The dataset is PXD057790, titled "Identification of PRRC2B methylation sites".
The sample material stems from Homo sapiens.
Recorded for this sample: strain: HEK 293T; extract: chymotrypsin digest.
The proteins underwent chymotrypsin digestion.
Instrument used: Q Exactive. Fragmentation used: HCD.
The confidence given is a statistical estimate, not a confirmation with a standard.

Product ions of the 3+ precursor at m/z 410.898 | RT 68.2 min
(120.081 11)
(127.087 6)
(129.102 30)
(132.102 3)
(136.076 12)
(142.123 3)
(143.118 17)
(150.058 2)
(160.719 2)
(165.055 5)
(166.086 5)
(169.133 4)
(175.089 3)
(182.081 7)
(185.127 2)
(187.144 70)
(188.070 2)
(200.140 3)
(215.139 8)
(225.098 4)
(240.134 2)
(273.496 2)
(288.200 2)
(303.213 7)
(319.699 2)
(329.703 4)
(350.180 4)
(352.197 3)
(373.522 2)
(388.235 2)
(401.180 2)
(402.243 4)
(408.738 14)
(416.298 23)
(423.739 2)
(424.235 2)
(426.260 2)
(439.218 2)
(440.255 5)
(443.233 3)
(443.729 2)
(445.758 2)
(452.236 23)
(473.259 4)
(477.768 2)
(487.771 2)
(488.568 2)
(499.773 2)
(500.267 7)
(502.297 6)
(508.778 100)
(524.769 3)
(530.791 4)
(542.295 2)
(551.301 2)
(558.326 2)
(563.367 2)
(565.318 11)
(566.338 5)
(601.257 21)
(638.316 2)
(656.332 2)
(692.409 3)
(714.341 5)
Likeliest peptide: TIAEERDKRL (99%)
Modified residues: none
Intensity explained: 50%
Backbone bonds with an ion: 7 of 9
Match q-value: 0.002
Fragment matches:
132.102 y1
185.127 int. IA
187.144 a2
200.140 y3-NH3 2+
215.139 b2
288.200 y2
401.180 int. ERD
408.738 y6 2+
416.298 y3
473.259 y7 2+
499.773 y8-H2O 2+
500.267 y8-NH3 2+
508.778 y8 2+
565.318 y9 2+